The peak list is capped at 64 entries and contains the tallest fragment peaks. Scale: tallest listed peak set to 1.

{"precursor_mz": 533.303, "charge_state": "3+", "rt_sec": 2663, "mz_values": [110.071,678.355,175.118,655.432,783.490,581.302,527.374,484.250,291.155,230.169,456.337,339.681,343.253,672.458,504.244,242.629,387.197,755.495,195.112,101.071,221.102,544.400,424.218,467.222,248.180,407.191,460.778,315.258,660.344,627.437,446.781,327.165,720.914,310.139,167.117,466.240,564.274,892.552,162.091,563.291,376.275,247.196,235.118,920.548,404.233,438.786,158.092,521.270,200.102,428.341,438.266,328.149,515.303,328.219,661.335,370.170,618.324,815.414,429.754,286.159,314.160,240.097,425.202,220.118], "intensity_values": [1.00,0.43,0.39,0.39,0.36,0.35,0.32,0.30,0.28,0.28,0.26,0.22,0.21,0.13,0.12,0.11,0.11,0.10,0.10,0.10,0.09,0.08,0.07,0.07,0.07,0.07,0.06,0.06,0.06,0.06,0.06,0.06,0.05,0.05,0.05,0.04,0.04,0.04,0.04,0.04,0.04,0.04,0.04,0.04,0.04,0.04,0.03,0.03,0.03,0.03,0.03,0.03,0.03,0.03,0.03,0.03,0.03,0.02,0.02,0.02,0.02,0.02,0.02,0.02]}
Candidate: (tmt)-LLAQQHPPPPDR
How sure: firm
Modified residues: a TMT 6/10/11-plex tag on the N-terminus
Chemical formula: C69[13C]4H117N20[15N]O19
Explained intensity: 85%
From protein: Protein PRRC2C (Prrc2c, Q3TLH4)
Species: Mus musculus
Observed mass: 1596.887 Da
Order not fixed by the main ion series: P10-D11
Fragment annotation:
m/z 101.071: Imm-Q
m/z 110.071: Imm-H
m/z 158.092: y1-17
m/z 167.117: internal-PP-28
m/z 175.118: y1
m/z 195.112: internal-PP
m/z 200.102: internal-AQ
m/z 230.169: whole tag
m/z 235.118: internal-HP
m/z 242.629: y4^2+
m/z 291.155: y5^2+
m/z 310.139: internal-PPD
m/z 315.258: a1
m/z 339.681: y6^2+
m/z 343.253: b1
m/z 370.170: y3-17
m/z 387.197: y3
m/z 407.191: internal-PPPD
m/z 428.341: a2
m/z 456.337: b2
m/z 460.778: b6^2+
m/z 466.240: y4-18
m/z 467.222: y4-17
m/z 484.250: y4
m/z 504.244: internal-PPPPD
m/z 527.374: b3
m/z 563.291: y5-18
m/z 564.274: y5-17
m/z 581.302: y5
m/z 627.437: a4
m/z 655.432: b4
m/z 660.344: y6-18
m/z 661.335: y6-17
m/z 678.355: y6
m/z 755.495: a5
m/z 783.490: b5
m/z 815.414: y7
m/z 892.552: a6
m/z 920.548: b6

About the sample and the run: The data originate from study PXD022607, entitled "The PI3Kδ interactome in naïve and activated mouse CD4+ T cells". Organism: Mus musculus. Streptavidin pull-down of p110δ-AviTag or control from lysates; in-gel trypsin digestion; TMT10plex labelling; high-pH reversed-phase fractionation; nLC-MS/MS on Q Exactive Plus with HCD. Recorded for this sample: material: CD4+ T cell blasts; extract: streptavidin affinity purification; mixed: p110δ-AviTag vs control pull-down, unstimulated vs TCR-stimulated. Enzyme used for proteolysis: trypsin. Data were collected with HCD fragmentation on Q Exactive Plus.